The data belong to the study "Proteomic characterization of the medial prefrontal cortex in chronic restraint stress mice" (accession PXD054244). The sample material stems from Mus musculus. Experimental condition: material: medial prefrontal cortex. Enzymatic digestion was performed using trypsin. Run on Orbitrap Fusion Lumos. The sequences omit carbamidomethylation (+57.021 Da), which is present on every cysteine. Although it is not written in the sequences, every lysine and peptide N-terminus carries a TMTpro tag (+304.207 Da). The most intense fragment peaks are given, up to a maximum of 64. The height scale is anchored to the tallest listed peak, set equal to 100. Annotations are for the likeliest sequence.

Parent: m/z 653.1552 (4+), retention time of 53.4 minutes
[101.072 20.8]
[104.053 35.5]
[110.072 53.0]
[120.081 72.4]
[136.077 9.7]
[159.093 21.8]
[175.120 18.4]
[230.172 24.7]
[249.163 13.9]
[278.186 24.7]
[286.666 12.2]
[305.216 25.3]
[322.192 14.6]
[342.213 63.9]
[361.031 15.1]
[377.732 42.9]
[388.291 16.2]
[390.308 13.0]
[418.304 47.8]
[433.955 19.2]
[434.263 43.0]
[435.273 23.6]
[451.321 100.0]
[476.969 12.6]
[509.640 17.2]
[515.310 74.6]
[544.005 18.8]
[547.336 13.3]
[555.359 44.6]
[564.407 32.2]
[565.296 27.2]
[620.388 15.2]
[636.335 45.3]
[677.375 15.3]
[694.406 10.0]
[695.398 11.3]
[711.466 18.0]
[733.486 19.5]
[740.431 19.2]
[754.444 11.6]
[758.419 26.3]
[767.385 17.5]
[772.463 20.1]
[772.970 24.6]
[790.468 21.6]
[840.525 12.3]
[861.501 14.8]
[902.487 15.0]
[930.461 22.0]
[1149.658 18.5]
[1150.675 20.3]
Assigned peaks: {"y1": 451.321, "y2": 564.407, "y3": 711.466, "y4": 840.525, "b1": 418.304, "b2": 555.359, "b2^2": 278.186, "b3^2": 342.213, "b4": 754.444, "b4^2": 377.732, "b6^3": 433.955, "b7^3": 476.969, "b8^2": 772.463, "b8^3": 515.310, "a1": 390.308, "int. LKED": 790.468, "imm. Q": 101.072, "imm. H": 110.072, "imm. F": 120.081, "whole tag": 305.216, "b8^2 iso1": 772.970}
Assignment: IHQALKEDILEFIK
Reliability: 0.99
Modifications: only the fixed ones; Formula: C103[13C]21H204N22[15N]6O31; Precursor error: +5.5 ppm; Matched intensity: 56%; Backbone bonds with an ion: 11 of 13; Protein: Cullin-5 (Cul5, Q9D5V5); Protein positions: 61-74; Organism: Mus musculus; Stretches of unproven order: L5-K6